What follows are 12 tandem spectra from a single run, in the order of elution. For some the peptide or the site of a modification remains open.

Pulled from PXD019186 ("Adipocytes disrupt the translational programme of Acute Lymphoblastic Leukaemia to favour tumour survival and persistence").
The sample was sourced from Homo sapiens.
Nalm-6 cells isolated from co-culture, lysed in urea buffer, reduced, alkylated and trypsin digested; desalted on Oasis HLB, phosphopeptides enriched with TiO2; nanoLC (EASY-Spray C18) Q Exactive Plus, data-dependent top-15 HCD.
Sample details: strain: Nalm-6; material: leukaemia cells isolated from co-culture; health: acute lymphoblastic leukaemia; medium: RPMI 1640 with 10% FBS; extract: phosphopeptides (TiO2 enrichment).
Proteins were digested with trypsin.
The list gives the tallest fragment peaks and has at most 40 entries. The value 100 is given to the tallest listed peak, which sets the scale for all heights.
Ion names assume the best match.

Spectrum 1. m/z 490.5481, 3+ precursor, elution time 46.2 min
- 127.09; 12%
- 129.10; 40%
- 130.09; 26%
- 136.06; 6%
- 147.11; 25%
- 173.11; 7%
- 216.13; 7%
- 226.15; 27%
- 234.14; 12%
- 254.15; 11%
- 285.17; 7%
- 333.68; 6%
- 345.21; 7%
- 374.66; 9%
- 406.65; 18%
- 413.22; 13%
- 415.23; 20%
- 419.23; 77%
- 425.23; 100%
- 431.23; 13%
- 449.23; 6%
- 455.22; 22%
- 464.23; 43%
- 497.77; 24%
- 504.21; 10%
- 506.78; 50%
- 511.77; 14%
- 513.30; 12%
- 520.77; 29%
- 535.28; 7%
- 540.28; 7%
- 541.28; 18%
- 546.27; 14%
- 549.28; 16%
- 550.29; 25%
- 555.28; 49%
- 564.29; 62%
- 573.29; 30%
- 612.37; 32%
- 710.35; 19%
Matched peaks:
- 147.11: y1
- 234.14: y2
- 285.17: b2
- 129.10: y1-H2O
- 130.09: y1-NH3
- 216.13: y2-H2O
Possible identities:
1) RQS[+79.9663]S[+79.9663]SRFNLSK, probability 30%
2) RQSS[+79.9663]S[+79.9663]RFNLSK, probability 25%
3) RQS[+79.9663]SS[+79.9663]RFNLSK, probability 25%
4) something unlisted, probability 20%

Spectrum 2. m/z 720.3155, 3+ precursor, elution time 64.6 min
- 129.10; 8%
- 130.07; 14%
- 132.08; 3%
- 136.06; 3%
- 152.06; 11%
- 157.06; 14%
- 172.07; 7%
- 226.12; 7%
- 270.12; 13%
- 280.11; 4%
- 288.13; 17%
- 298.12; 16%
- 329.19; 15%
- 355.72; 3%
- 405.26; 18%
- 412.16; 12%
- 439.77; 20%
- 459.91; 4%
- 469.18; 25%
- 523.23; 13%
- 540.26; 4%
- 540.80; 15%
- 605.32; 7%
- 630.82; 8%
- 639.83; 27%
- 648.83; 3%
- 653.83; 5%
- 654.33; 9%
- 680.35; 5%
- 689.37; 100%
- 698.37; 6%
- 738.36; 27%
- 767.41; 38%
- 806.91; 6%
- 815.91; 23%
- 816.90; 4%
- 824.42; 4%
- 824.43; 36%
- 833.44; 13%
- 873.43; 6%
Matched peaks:
- 329.19: y3
- 405.26: y7 2+
- 439.77: y8-H3PO4 2+
- 540.80: y10-H3PO4 2+
- 605.32: y11-H3PO4 2+
- 738.36: y13-H3PO4 2+
- 873.43: y16-H3PO4 2+
- 298.12: b2-H2O
- 412.16: b3-H2O
- 469.18: b4-H2O
- 288.13: a2
Possible identities:
1) EWNGVVS[+79.9663]ESDS[+79.9663]PVKRPGR, probability 85%
2) something unlisted, probability 15%
Error: +0.0 ppm
Backbone bonds with an ion: 2 of 17

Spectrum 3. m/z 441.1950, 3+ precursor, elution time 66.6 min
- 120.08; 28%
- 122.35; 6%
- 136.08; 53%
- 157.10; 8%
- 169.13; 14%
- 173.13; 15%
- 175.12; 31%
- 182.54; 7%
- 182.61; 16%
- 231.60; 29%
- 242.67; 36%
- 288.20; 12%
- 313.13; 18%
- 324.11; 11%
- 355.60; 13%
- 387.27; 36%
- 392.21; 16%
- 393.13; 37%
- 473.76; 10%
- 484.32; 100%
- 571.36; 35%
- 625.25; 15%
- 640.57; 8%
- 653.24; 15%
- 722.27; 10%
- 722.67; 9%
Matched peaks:
- 175.12: y1
- 288.20: y2
- 387.27: y3
- 484.32: y4
- 242.67: y4 2+
- 571.36: y5
- 324.11: b2
- 393.13: b3-H3PO4
- 653.24: b5-H3PO4
- 136.08: immonium Y
Possible identities:
1) S[+79.9663]RS[+79.9663]PYSPVLR, probability 98%
Error: +0.2 ppm
Backbone bonds with an ion: 6 of 9

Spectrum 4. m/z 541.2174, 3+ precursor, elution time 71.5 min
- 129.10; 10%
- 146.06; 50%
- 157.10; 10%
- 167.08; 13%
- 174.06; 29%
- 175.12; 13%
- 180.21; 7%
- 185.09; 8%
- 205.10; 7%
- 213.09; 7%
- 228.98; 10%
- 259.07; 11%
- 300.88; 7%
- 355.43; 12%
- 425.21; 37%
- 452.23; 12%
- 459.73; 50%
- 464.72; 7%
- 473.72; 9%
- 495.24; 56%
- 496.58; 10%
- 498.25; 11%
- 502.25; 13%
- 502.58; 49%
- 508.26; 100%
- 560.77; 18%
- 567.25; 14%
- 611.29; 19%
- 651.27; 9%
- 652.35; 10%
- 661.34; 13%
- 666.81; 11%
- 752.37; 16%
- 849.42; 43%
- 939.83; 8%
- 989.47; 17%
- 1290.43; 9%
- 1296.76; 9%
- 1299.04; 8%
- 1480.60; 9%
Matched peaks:
- 175.12: y1
- 452.23: y3
- 567.25: y4
- 752.37: y6
- 849.42: y7
- 425.21: y7 2+
- 174.06: b1
- 459.73: y8-H3PO4 2+
- 989.47: y9-H3PO4
- 495.24: y9-H3PO4 2+
- 560.77: y10-H3PO4 2+
- 611.29: y11-H3PO4 2+
- 651.27: y11-H2O 2+
- 146.06: a1
Possible identities:
1) [+42.0106]-METMAS[+79.9663]PGKDNYR, probability 99%
Error: -0.6 ppm
Backbone bonds with an ion: 6 of 12

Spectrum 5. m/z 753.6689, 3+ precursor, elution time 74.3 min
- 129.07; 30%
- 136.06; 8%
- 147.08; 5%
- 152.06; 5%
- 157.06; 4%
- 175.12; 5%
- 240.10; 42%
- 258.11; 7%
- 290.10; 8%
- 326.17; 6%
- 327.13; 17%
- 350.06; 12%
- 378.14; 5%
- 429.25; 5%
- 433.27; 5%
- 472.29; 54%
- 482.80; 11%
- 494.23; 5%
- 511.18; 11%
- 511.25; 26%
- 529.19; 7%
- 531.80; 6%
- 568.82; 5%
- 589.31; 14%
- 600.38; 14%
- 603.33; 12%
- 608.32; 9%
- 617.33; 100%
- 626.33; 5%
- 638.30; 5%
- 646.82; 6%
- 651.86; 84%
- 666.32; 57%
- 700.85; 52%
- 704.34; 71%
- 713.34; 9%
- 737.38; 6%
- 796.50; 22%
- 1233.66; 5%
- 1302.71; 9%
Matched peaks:
- 175.12: y1
- 472.29: y4
- 600.38: y5
- 796.50: y7
- 589.31: y10 2+
- 258.11: b2
- 433.27: y8-H3PO4 2+
- 482.80: y9-H3PO4 2+
- 568.82: y11-H3PO4 2+
- 700.85: y13-H3PO4 2+
- 240.10: b2-H2O
- 327.13: b3-H2O
- 529.19: b5-H2O
- 290.10: internal SSD
Possible identities:
1) EQSSDLTPS[+79.9663]GDVS[+79.9663]PVKPLSR, probability 90%
2) EQSSDLT[+79.9663]PSGDVS[+79.9663]PVKPLSR, probability 5%
Error: -0.9 ppm
Backbone bonds with an ion: 6 of 19

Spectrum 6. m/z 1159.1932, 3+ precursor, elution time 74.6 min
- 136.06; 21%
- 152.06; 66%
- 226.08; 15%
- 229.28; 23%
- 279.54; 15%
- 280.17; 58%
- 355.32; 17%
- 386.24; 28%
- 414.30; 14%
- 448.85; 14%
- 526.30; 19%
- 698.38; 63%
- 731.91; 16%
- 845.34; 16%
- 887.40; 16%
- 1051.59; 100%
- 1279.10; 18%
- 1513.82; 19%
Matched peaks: no assignments
Possible identities: no confident match

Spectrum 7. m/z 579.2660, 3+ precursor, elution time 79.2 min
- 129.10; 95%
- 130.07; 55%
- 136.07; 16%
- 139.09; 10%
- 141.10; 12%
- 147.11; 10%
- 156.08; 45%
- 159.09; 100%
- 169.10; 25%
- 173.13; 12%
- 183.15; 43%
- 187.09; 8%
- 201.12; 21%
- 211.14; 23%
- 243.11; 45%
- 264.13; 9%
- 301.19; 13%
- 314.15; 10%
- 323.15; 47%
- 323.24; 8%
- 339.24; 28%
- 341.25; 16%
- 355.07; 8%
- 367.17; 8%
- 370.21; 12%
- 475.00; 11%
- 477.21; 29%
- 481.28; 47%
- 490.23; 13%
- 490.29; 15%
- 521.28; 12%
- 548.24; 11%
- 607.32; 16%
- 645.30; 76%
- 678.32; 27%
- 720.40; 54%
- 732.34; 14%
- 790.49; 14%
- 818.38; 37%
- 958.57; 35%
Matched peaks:
- 156.08: y1
- 243.11: y2
- 314.15: y3
- 477.21: y4
- 548.24: y5
- 645.30: y6
- 323.15: y6 2+
- 732.34: y7
- 818.38: b8
- 607.32: b7-H3PO4
- 720.40: b8-H3PO4
- 141.10: internal PA-CO
- 169.10: internal PA
- 490.23: internal PAYAS
- 159.09: immonium W
Possible identities:
1) KAS[+79.9663]PPSGLWSPAYASH, probability 80%
2) KASPPS[+79.9663]GLWSPAYASH, probability 20%

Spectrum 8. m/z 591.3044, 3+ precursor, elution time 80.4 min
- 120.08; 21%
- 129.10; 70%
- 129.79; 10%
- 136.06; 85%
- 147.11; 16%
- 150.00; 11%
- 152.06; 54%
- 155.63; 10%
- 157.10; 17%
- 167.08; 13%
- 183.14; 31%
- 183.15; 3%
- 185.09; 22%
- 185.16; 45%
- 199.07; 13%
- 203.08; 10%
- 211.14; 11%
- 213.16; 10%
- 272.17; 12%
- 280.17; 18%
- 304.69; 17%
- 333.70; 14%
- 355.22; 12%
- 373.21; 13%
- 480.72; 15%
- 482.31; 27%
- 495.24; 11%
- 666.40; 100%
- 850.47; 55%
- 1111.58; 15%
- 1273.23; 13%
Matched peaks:
- 272.17: y2
- 482.31: y4
- 666.40: y6
- 333.70: y6 2+
- 850.47: y8
- 213.16: b2
- 185.16: a2
Possible identities:
1) IVSGS[+79.9663]PISTPSPSPLPR, probability 40%
2) IVSGSPIST[+79.9663]PSPSPLPR, probability 25%
3) IVSGSPIS[+79.9663]TPSPSPLPR, probability 15%
4) IVS[+79.9663]GSPISTPSPSPLPR, probability 10%

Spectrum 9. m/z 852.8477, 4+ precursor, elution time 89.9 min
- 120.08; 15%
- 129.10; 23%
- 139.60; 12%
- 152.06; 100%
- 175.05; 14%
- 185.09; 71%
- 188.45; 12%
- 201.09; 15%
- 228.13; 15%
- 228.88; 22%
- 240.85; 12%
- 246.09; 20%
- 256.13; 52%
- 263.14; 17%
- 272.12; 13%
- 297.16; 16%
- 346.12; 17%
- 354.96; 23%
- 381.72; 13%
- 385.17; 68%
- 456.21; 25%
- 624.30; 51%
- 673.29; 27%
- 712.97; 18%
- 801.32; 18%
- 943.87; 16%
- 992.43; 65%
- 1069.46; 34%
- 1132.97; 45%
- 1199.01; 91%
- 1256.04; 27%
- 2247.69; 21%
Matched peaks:
- 992.43: y9
- 185.09: b2
- 256.13: b3
- 385.17: b4
- 456.21: b5
- 801.32: b8
- 129.10: y1-H2O
- 1199.01: y22-H3PO4 2+
- 228.13: a3
- 201.09: internal AE
- 272.12: internal AAE
- 346.12: internal ANC[+57.0215]
Possible identities:
1) [+42.0106]-AAAEAANC[+57.0215]IMEVS[+79.9663]C[+57.0215]GQAESSEKPNAEDMTSK, probability 25%
2) [+42.0106]-AAAEAANC[+57.0215]IMEVSC[+57.0215]GQAES[+79.9663]SEKPNAEDMTSK, probability 20%
3) [+42.0106]-AAAEAANC[+57.0215]IMEVSC[+57.0215]GQAESS[+79.9663]EKPNAEDMTSK, probability 15%
4) something unlisted, probability 40%

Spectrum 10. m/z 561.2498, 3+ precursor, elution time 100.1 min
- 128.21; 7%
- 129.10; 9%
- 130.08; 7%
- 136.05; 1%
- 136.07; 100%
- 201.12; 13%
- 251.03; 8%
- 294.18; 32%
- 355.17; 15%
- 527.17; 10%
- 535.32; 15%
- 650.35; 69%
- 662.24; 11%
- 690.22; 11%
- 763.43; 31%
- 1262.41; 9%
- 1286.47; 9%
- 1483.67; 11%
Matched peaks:
- 294.18: y2
- 535.32: y4
- 650.35: y5
- 763.43: y6
- 201.12: b2
- 129.10: y1-H2O
- 130.08: y1-NH3
- 136.07: immonium Y
Possible identities:
1) LSS[+79.9663]TDDGYIDLQFK, probability 50%
2) LSST[+79.9663]DDGYIDLQFK, probability 30%
3) LSSTDDGY[+79.9663]IDLQFK, probability 10%

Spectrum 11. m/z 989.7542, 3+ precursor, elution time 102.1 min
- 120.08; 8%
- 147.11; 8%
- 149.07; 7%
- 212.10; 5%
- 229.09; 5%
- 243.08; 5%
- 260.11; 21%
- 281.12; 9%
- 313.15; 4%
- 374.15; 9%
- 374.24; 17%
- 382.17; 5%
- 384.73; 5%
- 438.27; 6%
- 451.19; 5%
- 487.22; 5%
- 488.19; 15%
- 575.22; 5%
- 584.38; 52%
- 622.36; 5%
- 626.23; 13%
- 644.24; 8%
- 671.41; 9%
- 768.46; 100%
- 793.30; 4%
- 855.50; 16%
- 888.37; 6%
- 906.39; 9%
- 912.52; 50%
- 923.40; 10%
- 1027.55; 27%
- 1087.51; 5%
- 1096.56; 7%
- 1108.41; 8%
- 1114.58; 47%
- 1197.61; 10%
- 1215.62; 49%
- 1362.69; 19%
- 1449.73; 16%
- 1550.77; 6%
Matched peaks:
- 147.11: y1
- 374.24: y4
- 584.38: y6
- 671.41: y7
- 768.46: y8
- 384.73: y8 2+
- 855.50: y9
- 912.52: y10
- 1027.55: y11
- 1114.58: y12
- 1215.62: y13
- 1362.69: y14
- 1449.73: y15
- 1550.77: y16
- 260.11: b2
- 374.15: b3
- 488.19: b4
- 575.22: b5
- 1096.56: y12-H2O
- 1197.61: y13-H2O
- 243.08: b2-NH3
- 644.24: b6-H3PO4
- 1108.41: b10-H3PO4
- 212.10: internal PN
- 229.09: internal NN
- 313.15: internal PNT
- 438.27: internal PLGGI
- 120.08: immonium F
Possible identities:
1) MQNNSS[+79.9663]PSIS[+79.9663]PNTSFTSDGSPSPLGGIK, probability 60%
2) MQNNSSPS[+79.9663]IS[+79.9663]PNTSFTSDGSPSPLGGIK, probability 20%
3) MQNNSS[+79.9663]PS[+79.9663]ISPNTSFTSDGSPSPLGGIK, probability 15%

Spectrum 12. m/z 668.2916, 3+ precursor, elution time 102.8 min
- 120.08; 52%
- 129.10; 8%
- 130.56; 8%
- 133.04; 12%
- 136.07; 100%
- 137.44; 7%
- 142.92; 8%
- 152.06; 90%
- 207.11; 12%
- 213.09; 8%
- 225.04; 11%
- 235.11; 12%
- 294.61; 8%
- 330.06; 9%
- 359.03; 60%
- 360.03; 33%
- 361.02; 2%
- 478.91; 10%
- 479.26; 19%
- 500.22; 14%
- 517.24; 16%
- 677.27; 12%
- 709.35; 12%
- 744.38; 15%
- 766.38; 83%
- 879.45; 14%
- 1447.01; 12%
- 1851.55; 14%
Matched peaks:
- 479.26: y4
- 709.35: y6
- 766.38: y7
- 879.45: y8
- 235.11: b2
- 129.10: y1-H2O
- 517.24: b5-H3PO4
- 677.27: b6-H3PO4
- 207.11: a2
- 120.08: immonium F
- 133.04: immonium C(cam)
Possible identities:
1) YAS[+79.9663]NVC[+57.0215]FTTLGTEFGQK, probability 90%
Error: -0.7 ppm
Backbone bonds with an ion: 5 of 16